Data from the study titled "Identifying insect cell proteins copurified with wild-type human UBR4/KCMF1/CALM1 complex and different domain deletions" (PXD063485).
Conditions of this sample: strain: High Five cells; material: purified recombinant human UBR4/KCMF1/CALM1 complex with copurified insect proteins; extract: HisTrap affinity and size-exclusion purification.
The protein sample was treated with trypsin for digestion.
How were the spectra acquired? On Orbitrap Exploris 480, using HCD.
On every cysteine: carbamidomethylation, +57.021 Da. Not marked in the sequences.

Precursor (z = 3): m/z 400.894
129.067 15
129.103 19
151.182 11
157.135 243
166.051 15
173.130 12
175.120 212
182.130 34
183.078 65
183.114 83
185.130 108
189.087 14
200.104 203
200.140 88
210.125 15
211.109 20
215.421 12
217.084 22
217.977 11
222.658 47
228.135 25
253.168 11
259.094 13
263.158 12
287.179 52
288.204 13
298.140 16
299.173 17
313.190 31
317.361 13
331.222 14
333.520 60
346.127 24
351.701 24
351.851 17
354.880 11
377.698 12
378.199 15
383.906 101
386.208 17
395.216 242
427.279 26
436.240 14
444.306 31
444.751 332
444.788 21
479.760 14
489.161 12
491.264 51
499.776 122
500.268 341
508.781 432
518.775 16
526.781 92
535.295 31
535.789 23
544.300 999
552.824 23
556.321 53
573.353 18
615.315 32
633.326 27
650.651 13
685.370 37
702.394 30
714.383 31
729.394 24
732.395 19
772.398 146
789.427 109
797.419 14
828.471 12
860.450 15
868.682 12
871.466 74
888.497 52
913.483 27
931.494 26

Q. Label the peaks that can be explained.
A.
| m/z | ion |
|---|---|
| 175.120 | y1 +R |
| 331.222 | y2 +R |
| 444.306 | y3 +I |
| 222.658 | y3++ |
| 573.353 | y4 +E |
| 287.179 | y4++ |
| 702.394 | y5 +E |
| 351.701 | y5++ |
| 789.427 | y6 +S |
| 395.216 | y6++ |
| 888.497 | y7 +V |
| 444.751 | y7++ |
| 508.781 | y8++ +Q |
| 544.300 | y9++ +A |
| 185.130 | b2 +IA |
| 313.190 | b3 +Q |
| 427.279 | y3-NH3 |
| 556.321 | y4-NH3 |
| 685.370 | y5-NH3 |
| 772.398 | y6-NH3 |
| 386.208 | y6-H2O++ |
| 871.466 | y7-NH3 |
| 436.240 | y7-NH3++ |
| 499.776 | y8-H2O++ |
| 500.268 | y8-NH3++ |
| 535.295 | y9-H2O++ |
| 535.789 | y9-NH3++ |
| 157.135 | a2 |
| 189.087 | int(SE-CO) |
| 200.104 | int(AQ) |
| 200.140 | int(QV-CO) |
| 217.084 | int(SE) |
| 228.135 | int(QV) |
| 259.094 | int(EE) |
| 299.173 | int(AQV) |
| 346.127 | int(SEE) |

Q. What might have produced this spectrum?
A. IAQVSEEIRR - 0.99